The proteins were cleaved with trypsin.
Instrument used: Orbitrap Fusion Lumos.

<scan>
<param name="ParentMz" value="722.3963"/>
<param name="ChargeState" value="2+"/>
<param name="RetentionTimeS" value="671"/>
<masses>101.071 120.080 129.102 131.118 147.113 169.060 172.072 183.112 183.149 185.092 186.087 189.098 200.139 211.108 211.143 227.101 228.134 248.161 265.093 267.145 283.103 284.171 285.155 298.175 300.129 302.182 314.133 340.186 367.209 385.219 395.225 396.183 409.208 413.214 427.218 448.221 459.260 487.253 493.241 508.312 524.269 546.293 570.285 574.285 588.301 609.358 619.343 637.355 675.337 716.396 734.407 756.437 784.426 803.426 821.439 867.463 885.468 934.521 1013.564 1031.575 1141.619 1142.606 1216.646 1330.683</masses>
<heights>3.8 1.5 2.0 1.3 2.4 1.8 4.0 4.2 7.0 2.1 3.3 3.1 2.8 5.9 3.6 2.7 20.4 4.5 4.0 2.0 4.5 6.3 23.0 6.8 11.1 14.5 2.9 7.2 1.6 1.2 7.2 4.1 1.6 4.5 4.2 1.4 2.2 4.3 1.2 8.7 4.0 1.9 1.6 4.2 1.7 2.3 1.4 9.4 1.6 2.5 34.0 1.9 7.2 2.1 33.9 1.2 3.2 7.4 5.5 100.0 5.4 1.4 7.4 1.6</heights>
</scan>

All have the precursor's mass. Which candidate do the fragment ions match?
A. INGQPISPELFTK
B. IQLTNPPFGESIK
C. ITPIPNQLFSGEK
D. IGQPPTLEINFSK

Choice A (INGQPISPELFTK). Looking at matched b and y ions, we get 13 for A, 2 for B, 2 for C and 3 for D.

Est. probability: 0.99
Identified fragments: 101.071 (immonium Q); 120.080 (immonium F); 129.102 (y(1)-H2O); 147.113 (y(1)); 172.072 (int. NG); 183.149 (int. PI-CO); 185.092 (int. SP); 186.087 (int. GQ); 200.139 (a(2)); 211.108 (b(2)-NH3); 211.143 (int. PI); 227.101 (int. PE); 228.134 (b(2)); 248.161 (y(2)); 267.145 (b(3)-H2O); 285.155 (b(3)); 298.175 (int. PIS); 300.129 (int. NGQ); 314.133 (int. SPE); 340.186 (int. PEL); 385.219 (a(4)); 395.225 (y(3)); 396.183 (b(4)-NH3); 413.214 (b(4)); 427.218 (int. ISPE); 487.253 (int. PELF); 493.241 (b(5)-NH3); 508.312 (y(4)); 524.269 (int. PISPE); 588.301 (int. PELFT); 619.343 (y(5)-H2O); 637.355 (y(5)); 716.396 (y(6)-H2O); 734.407 (y(6)); 803.426 (y(7)-H2O); 821.439 (y(7)); 934.521 (y(8)); 1013.564 (y(9)-H2O); 1031.575 (y(9)); 1141.619 (y(10)-H2O); 1142.606 (y(10)-NH3); 1216.646 (y(11))